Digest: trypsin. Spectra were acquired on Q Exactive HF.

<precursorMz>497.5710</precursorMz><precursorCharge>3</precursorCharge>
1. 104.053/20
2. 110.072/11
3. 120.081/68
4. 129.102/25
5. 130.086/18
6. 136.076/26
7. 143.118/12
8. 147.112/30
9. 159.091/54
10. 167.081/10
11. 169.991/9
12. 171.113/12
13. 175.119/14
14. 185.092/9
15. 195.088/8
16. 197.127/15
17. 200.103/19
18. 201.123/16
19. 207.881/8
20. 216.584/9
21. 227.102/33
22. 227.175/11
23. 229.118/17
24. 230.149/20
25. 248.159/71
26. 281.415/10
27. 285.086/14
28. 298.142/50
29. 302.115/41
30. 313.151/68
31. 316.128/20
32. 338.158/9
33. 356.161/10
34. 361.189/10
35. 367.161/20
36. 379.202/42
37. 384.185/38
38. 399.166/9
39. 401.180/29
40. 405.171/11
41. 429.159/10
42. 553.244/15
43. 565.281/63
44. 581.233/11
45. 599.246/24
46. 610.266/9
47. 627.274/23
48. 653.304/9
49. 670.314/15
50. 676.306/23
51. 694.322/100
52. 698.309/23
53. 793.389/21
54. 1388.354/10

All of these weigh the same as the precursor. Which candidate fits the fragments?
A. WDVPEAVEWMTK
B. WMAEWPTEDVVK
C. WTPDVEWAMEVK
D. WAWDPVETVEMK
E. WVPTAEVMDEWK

Answer: A (WDVPEAVEWMTK).

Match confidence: near certain, 99%
Interpreted peaks:
- immonium M, 104.053
- y1-18, 129.102
- y1-17, 130.086
- AV-28 internal, 143.118
- y1, 147.112
- immonium W, 159.091
- AV internal, 171.113
- VP internal, 197.127
- VE-28 internal, 201.123
- PE internal, 227.102
- VE internal, 229.118
- y2-18, 230.149
- y2, 248.159
- b2, 302.115
- EW internal, 316.128
- y3-18, 361.189
- y3, 379.202
- b3, 401.180
- y4, 565.281
- b5, 627.274
- a6, 670.314
- y5-18, 676.306
- y5, 694.322
- b6, 698.309
- y6, 793.389